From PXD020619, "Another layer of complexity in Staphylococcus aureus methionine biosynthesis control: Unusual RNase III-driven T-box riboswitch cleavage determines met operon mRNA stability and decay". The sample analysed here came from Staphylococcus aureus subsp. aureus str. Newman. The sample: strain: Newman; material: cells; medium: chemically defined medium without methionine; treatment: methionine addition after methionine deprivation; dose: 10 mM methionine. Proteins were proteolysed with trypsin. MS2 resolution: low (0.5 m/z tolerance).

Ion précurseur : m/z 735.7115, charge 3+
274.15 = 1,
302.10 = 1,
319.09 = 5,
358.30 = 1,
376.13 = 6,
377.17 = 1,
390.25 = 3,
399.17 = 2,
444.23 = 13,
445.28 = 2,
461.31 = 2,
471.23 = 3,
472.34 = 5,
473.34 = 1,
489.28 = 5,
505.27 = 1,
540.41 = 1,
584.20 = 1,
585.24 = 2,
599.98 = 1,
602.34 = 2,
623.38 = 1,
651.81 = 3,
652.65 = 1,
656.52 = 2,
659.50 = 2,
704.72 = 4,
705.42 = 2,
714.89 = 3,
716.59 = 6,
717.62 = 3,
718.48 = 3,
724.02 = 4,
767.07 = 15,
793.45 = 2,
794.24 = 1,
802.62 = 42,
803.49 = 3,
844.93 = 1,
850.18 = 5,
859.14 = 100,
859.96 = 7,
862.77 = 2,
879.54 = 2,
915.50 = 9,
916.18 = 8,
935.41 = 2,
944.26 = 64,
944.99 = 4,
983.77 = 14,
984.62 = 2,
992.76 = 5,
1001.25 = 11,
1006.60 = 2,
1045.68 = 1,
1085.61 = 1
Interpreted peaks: 319.09: b2, 376.13: b3, 377.17: b3 iso1, 390.25: y3, 471.23: b4-H2O, 489.28: b4, 651.81: y12++, 716.59: y13++, 767.07: y14++, 793.45: y15-H2O++, 802.62: y15++, 859.14: y16++, 915.50: y17++, 944.26: y18++, 1001.25: y19++
Candidate peptides:
#1 [Carbamidomethyl]-FNGILATEGAEVLEAKDWGK 0.55
Measured neutral mass: 2204.113 Da